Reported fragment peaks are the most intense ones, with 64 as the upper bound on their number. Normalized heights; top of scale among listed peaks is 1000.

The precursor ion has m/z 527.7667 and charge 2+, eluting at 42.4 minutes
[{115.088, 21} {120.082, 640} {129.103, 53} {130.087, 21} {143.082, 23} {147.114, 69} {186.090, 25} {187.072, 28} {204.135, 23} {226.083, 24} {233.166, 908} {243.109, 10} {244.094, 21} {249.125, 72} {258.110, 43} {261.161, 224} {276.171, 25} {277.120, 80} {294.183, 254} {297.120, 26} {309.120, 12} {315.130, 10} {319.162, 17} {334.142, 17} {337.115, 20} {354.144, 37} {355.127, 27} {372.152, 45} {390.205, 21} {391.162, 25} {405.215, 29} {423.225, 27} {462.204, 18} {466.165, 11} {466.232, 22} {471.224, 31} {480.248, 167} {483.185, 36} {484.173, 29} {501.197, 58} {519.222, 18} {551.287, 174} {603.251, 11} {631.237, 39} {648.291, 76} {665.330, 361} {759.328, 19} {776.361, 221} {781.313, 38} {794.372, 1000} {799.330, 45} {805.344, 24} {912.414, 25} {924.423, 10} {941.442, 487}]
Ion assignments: 147.114 y1, 294.183 y2, 423.225 y3, 480.248 y4, 551.287 y5, 665.330 y6, 794.372 y7, 941.442 y8, 471.224 y8++, 261.161 b2, 390.205 b3, 129.103 y1-H2O, 130.087 y1-NH3, 276.171 y2-H2O, 405.215 y3-H2O, 776.361 y7-H2O, 924.423 y8-NH3, 233.166 a2, 186.090 internal-NA, 187.072 internal-GE, 226.083 internal-EN-H2O, 243.109 internal-NAG, 244.094 internal-EN, 249.125 internal-FE-CO, 258.110 internal-AGE, 277.120 internal-FE, 297.120 internal-ENA-H2O, 315.130 internal-ENA, 334.142 internal-GEF, 372.152 internal-ENAG, 391.162 internal-FEN, 462.204 internal-FENA, 120.082 imm(F)
Interpretation: LFENAGEFK
Probability correct: 99%
Modifications: none
Formula: C49H71N11O15
Monoisotopic mass: 1053.5131 Da
Error: +5.4 ppm
Bonds covered: 8 of 8
Protein: Dual specificity protein phosphatase 6 (DUSP6, Q16828)
Position in protein: 246-254
Species: Homo sapiens
Order not fixed by the main ion series: none

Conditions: Sample organism: Homo sapiens. The fragments were produced by HCD.